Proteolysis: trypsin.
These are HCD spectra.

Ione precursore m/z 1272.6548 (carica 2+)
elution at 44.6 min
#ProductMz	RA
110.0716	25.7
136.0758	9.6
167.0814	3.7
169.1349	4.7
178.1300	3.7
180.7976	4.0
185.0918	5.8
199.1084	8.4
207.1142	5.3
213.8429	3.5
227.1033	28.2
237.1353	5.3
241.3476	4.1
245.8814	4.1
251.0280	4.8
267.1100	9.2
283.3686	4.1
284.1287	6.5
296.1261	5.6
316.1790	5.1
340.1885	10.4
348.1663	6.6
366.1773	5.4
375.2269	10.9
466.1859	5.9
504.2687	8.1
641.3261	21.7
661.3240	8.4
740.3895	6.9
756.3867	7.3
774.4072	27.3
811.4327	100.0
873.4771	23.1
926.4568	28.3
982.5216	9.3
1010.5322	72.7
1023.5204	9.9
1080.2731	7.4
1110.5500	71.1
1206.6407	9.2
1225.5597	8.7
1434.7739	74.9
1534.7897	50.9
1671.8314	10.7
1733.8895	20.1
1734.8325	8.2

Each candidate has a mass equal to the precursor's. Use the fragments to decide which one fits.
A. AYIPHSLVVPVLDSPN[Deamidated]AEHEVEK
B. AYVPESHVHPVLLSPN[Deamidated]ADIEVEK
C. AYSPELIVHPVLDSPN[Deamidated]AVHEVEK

Choice C (AYSPELIVHPVLDSPN[Deamidated]AVHEVEK).

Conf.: 99%
Annotated peaks: 375.2269: y3+, 504.2687: y4+, 641.3261: y5+, 740.3895: y6+, 811.4327: y7+, 926.4568: y8+, 1023.5204: y9+, 1110.5500: y10+, 1225.5597: y11+, 1534.7897: y14+, 1671.8314: y15+, 661.3240: b6+, 774.4072: b7+, 873.4771: b8+, 1010.5322: b9+, 1206.6407: b11+, 1434.7739: b13+, 1733.8895: b16+, 756.3867: b7-H2O+, 207.1142: a2+, 167.0814: internal SP-H2O, 185.0918: internal SP, 199.1084: internal PE-CO, 227.1033: internal PE, 237.1353: internal VH, 267.1100: internal HE, 340.1885: internal PEL, 348.1663: internal VHE-H2O, 366.1773: internal VHE, 110.0716: H immonium, 136.0758: Y immonium